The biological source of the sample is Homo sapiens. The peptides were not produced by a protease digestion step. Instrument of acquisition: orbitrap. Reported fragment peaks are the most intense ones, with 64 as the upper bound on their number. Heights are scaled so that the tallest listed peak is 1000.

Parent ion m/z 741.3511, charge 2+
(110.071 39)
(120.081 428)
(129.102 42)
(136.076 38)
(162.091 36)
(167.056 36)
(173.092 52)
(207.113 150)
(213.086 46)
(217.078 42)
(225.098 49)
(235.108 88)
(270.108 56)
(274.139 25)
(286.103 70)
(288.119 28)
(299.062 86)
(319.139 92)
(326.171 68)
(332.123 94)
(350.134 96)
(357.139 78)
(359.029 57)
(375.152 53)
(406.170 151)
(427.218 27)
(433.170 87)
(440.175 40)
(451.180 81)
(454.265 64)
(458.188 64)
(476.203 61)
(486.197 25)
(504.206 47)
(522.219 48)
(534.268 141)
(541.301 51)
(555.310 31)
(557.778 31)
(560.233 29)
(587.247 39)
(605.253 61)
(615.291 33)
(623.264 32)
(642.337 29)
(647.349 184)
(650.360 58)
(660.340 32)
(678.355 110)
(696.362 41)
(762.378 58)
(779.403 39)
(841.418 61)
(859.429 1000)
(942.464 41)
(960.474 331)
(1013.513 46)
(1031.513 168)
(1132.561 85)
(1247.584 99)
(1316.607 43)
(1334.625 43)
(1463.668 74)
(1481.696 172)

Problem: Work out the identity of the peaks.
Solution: H immonium 110.071 | F immonium 120.081 | Y immonium 136.076 | internal TA 173.092 | a2 207.113 | internal PD 213.086 | internal SH 225.098 | b2 235.108 | internal DTA-H2O 270.108 | internal TAT 274.139 | internal DTA 288.119 | y2 319.139 | internal PDI 326.171 | b3-H2O 332.123 | b3 350.134 | internal SDTA 375.152 | y3 406.170 | internal TPDI 427.218 | b4-H2O 433.170 | b4 451.180 | internal PDIK 454.265 | b5-H2O 504.206 | b5 522.219 | y4 534.268 | y10-H2O 2+ 557.778 | b6-H2O 605.253 | y11-H2O 2+ 615.291 | b6 623.264 | y5 647.349 | internal PDIKSH 678.355 | y6 762.378 | y7-H2O 841.418 | y7 859.429 | y8-H2O 942.464 | y8 960.474 | y9-H2O 1013.513 | y9 1031.513 | y10 1132.561 | y11 1247.584 | y12-H2O 1316.607 | y12 1334.625 | p 1481.696

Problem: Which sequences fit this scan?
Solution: FSDTATPDIKSHY
Certainty: near certain

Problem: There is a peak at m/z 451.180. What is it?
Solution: The identity of the m/z 451.180 peak is b4: the first 4 residues (FSDT), charge 1+.

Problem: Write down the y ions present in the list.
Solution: y2, y3, y4, y5, y6, y7, y8, y9, y10, y11 and y12.

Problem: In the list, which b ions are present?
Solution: b2, b3, b4, b5 and b6.

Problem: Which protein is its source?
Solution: Calcium and integrin-binding protein 1 (CIB1, Q99828), residues 98 to 110.